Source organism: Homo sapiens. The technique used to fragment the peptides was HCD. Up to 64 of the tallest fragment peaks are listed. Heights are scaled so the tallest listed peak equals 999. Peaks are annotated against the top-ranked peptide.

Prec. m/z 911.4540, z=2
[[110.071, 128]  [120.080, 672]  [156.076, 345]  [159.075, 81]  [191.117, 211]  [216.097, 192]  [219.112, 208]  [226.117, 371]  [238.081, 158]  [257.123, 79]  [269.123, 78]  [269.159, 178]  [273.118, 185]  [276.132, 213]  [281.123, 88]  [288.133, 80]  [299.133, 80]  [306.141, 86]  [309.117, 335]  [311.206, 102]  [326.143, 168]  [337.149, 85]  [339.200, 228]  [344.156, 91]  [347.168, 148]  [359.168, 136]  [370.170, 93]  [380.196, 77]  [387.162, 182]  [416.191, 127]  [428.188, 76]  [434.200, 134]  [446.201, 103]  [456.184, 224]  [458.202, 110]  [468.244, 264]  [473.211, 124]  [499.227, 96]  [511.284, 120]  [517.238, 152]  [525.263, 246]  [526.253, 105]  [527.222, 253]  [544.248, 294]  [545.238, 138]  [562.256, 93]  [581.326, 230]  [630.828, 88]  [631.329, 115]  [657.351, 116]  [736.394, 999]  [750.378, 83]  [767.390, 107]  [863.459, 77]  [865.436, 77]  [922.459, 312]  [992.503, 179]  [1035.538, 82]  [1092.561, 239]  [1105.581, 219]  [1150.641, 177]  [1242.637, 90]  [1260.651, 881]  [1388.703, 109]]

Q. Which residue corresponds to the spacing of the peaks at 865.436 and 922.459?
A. Peak-to-peak difference 57.023; matches glycine (G), residue mass 57.021.

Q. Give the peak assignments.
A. 736.39 (y6); 1260.65 (y12); 120.08 (immonium F); 226.12 (int. PQ); 156.08 (y1); 922.46 (y8); 544.25 (b6-H2O); 468.24 (int. EPQL); 525.26 (int. PAGLGE); 1092.56 (y10); 581.33 (int. PQLEL); 339.20 (int. PQL); 191.12 (a2); 219.11 (b2); 216.10 (int. SQ); 273.12 (int. SQG); 269.16 (y2); 434.20 (b4); 110.07 (immonium H); 416.19 (b4-H2O); 473.21 (b5-H2O); 511.28 (y4); 631.33 (y12++ 13C); 1388.70 (y14); 562.26 (b6); 344.16 (int. ASQG); 1242.64 (y12-H2O); 630.83 (y12++); 306.14 (b3); 750.38 (y15-NH3++); 1035.54 (y9); 159.08 (int. AS); 288.13 (b3-H2O); 257.12 (int. QGA); 865.44 (y7)

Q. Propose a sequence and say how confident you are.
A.
1. FASQGAPAGLGEPQLELH (99%)

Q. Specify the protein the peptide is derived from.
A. Left-right determination factor 1 (LEFTY1, O75610), residues 221 to 238 (not unique: other genes encoding it, 1).